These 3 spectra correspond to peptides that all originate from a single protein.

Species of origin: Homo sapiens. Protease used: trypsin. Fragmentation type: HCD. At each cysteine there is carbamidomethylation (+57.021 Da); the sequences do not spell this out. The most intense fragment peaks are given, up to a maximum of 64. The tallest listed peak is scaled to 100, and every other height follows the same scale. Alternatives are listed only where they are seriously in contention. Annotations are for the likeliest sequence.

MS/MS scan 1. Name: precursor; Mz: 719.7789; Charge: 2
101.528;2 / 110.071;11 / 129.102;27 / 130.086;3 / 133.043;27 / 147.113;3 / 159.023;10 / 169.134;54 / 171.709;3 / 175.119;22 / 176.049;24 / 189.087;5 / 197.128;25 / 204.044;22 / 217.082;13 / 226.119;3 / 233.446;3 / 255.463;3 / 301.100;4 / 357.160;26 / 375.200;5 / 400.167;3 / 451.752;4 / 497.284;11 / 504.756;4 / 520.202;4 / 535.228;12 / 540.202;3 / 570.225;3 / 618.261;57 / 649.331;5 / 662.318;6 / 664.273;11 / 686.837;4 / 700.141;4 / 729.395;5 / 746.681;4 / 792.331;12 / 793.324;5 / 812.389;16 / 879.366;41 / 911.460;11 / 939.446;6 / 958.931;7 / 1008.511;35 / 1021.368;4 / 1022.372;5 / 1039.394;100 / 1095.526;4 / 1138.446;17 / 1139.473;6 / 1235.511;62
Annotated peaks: 175.119 -> y1, 375.200 -> y3, 535.228 -> y4, 664.273 -> y5, 792.331 -> y6, 879.366 -> y7, 1039.394 -> y8, 520.202 -> y8^2, 1235.511 -> y10, 618.261 -> y10^2, 204.044 -> b1, 301.100 -> b2, 400.167 -> b3, 1022.372 -> y8-NH3, 176.049 -> a1, 169.134 -> int. PV-CO, 197.128 -> int. PV, 357.160 -> int. PVC, 133.043 -> imm. C(cam)
Proposed peptides:
- (carb)-CPVCSQECAER | 99%

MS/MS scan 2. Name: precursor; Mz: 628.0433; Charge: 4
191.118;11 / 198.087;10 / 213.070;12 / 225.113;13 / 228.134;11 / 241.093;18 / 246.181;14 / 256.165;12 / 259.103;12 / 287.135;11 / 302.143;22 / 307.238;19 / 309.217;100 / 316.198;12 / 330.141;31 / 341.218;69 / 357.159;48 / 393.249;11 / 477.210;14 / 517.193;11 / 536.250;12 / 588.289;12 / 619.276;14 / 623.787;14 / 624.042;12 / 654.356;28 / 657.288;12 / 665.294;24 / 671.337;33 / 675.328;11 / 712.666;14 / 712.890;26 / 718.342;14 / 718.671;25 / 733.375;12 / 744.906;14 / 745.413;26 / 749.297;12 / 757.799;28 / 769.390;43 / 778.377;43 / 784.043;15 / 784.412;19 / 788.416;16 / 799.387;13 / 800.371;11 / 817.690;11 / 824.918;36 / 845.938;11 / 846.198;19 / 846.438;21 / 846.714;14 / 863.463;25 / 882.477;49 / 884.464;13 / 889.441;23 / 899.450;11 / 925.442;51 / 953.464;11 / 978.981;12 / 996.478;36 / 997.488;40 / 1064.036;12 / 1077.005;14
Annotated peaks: 246.181 -> y2, 393.249 -> y3, 654.356 -> y5, 769.390 -> y6, 882.477 -> y7, 744.906 -> y12^2, 824.918 -> y13^2, 889.441 -> y14^2, 953.464 -> y15^2, 1077.005 -> y17^2, 718.342 -> y17^3, 357.159 -> b3, 517.193 -> b4, 757.799 -> b12^2, 619.276 -> b15^3, 657.288 -> b16^3, 749.297 -> b12-NH3^2, 623.787 -> precursor-NH3^4, 624.042 -> precursor-NH3^4 M+1, 718.671 -> y17^3 M+1
Proposed peptides:
- CPVCSQECAERHIIDNFFVK | 99%

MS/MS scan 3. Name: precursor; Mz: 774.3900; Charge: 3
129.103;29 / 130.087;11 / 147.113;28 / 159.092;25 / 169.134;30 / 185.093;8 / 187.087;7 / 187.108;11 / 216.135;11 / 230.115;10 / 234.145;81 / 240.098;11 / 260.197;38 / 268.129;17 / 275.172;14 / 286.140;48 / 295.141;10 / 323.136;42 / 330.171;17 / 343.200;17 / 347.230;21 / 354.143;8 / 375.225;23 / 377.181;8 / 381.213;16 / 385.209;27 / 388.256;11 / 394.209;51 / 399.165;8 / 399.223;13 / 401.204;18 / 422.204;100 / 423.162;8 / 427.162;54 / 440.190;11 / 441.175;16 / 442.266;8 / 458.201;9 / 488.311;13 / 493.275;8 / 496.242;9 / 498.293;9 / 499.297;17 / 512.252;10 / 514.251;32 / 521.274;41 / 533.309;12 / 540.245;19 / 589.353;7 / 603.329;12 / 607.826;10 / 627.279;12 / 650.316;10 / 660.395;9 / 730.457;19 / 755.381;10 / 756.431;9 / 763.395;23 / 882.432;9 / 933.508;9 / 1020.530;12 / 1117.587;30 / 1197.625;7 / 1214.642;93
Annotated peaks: 147.113 -> y1, 234.145 -> y2, 347.230 -> y3, 763.395 -> y7, 933.508 -> y9, 1020.530 -> y10, 1117.587 -> y11, 1214.642 -> y12, 607.826 -> y12^2, 323.136 -> b3, 422.204 -> b4, 521.274 -> b5, 650.316 -> b6, 129.103 -> y1-H2O, 130.087 -> y1-NH3, 216.135 -> y2-H2O, 330.171 -> y6-NH3^2, 1197.625 -> y12-NH3, 295.141 -> a3, 394.209 -> a4, 493.275 -> a5, 185.093 -> int. PS, 458.201 -> int. QNSQ
Proposed peptides:
- (pyro)-QNPVVEQNSQPPSGLSSNQLSK | 90%

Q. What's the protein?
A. Transcription intermediary factor 1-alpha (TRIM24, O15164).

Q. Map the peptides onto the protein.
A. CPVCSQECAER (127-137), CPVCSQECAERHIIDNFFVK (127-146), QNPVVEQNSQPPSGLSSNQLSK (437-458).

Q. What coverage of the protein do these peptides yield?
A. Sequence coverage: 42/1050 residues, 4%.